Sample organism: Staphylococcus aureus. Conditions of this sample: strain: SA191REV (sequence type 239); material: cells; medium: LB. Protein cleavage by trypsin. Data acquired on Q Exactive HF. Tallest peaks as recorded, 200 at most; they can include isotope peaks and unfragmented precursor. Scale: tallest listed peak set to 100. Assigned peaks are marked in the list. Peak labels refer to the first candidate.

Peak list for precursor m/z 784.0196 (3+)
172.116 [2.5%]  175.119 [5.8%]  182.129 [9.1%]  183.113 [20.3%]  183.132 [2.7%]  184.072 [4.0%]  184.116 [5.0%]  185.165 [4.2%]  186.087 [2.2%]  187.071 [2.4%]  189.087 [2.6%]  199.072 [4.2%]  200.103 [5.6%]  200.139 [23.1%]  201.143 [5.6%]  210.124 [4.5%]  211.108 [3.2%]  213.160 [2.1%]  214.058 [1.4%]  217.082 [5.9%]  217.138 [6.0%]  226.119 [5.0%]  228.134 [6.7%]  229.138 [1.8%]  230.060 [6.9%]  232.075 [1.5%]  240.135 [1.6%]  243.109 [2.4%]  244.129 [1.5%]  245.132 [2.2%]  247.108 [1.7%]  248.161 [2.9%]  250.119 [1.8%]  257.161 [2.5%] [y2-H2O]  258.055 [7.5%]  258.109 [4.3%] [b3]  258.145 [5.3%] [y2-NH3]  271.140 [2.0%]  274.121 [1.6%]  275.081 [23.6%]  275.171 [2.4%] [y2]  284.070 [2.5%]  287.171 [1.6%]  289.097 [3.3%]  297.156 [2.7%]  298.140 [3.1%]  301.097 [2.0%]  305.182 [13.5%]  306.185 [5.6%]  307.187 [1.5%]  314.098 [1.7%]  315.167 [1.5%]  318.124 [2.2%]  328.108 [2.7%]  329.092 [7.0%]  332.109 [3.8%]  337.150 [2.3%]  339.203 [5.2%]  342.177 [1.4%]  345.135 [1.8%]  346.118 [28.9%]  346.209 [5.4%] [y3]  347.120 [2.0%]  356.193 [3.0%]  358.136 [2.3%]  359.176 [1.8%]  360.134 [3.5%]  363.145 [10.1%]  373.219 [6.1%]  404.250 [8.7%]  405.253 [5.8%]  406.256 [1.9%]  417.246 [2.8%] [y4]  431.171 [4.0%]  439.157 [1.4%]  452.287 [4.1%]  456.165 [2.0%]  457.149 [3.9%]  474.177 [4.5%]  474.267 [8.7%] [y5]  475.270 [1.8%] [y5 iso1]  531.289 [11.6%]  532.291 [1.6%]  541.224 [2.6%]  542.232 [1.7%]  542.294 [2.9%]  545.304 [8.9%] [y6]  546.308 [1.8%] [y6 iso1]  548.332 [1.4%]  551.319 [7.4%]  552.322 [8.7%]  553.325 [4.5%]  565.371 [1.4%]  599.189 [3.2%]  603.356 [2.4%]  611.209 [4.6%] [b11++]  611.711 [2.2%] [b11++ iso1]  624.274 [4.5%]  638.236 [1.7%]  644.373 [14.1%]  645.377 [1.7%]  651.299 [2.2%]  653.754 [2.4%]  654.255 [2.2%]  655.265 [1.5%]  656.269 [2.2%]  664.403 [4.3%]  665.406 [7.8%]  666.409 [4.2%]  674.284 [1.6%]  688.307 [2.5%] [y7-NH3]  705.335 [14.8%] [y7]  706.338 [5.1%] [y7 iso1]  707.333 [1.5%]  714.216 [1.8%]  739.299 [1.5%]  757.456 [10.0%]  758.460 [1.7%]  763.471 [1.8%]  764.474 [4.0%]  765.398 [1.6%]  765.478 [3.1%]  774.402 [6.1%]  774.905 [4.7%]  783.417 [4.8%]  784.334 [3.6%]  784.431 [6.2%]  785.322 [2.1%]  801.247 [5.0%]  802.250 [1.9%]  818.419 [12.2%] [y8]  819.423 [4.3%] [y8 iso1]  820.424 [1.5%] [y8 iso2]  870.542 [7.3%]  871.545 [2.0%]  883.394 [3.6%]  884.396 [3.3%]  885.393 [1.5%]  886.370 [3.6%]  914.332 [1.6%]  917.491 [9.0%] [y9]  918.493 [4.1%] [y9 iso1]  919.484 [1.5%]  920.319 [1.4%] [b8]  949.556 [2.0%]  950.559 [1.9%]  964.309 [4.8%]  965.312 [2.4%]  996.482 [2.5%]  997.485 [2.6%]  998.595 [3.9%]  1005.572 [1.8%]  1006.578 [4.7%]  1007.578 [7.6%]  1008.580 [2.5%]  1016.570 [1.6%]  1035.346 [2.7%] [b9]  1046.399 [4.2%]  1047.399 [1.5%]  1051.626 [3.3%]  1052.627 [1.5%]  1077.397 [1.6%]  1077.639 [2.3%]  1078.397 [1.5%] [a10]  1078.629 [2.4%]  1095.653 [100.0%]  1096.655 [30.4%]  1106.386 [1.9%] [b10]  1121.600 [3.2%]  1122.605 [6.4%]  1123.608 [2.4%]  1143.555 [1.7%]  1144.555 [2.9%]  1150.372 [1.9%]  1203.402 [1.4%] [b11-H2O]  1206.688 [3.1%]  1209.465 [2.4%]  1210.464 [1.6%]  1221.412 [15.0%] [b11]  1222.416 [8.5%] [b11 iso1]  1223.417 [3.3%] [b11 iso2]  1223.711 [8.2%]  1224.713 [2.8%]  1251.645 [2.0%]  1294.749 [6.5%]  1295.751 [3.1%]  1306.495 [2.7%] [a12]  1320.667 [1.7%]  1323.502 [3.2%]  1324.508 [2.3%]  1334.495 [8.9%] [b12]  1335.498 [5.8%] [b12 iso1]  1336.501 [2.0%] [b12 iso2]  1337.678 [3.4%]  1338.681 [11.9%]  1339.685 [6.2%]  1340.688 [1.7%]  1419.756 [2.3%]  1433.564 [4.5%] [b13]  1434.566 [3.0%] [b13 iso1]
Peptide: AGEYSDC[Carbamidomethyl]HDADLVVIC[Carbamidomethyl]AGAAQK
Posterior probability: 99%
Could also be: none close
Mods: carbamidomethylation on C7 and carbamidomethylation on C16
Theoretical neutral mass: 2349.0365 Da
Matched intensity: 17%
Bonds covered: 14 of 21
Taxon: Staphylococcus aureus
Measured neutral mass: 2349.037 Da
Order not shown by the fragments: A1-E3, Y4-H8, Q21-K22